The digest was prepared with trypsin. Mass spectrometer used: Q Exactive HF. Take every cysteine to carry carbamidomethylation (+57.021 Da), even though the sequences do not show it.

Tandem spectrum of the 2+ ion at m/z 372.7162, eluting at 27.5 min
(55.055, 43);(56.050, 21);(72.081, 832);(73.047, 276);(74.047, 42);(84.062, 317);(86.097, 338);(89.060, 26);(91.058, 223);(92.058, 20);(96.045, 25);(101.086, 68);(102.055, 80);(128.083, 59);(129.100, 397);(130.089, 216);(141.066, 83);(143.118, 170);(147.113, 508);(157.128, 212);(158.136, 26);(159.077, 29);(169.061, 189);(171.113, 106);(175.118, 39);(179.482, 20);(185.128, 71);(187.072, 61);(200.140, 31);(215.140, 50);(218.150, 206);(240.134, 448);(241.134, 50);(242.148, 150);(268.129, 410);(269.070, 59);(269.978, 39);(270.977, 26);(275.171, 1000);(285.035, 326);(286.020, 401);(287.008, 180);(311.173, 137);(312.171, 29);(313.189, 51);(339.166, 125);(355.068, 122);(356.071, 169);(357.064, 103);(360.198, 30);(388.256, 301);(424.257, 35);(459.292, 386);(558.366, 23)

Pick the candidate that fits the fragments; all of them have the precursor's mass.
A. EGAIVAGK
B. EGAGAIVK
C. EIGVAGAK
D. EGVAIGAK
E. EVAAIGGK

EGVAIGAK (D). b and y ions matched in the spectrum: 4 for A, 3 for B, 3 for C, 7 for D and 1 for E.

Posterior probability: 99%
Annotation: 275.171 y3 | 72.081 imm(V) | 147.113 y1 | 268.129 b3-H2O | 459.292 y5 | 86.097 imm(L/I) | 388.256 y4 | 218.150 y2 | 169.061 b2-H2O | 143.118 internal VA-CO | 242.148 internal AIG | 339.166 b4-H2O | 171.113 internal VA | 102.055 a1 | 185.128 internal AI | 187.072 b2 | 313.189 internal AIGA | 200.140 y2-H2O | 159.077 a2 | 558.366 y6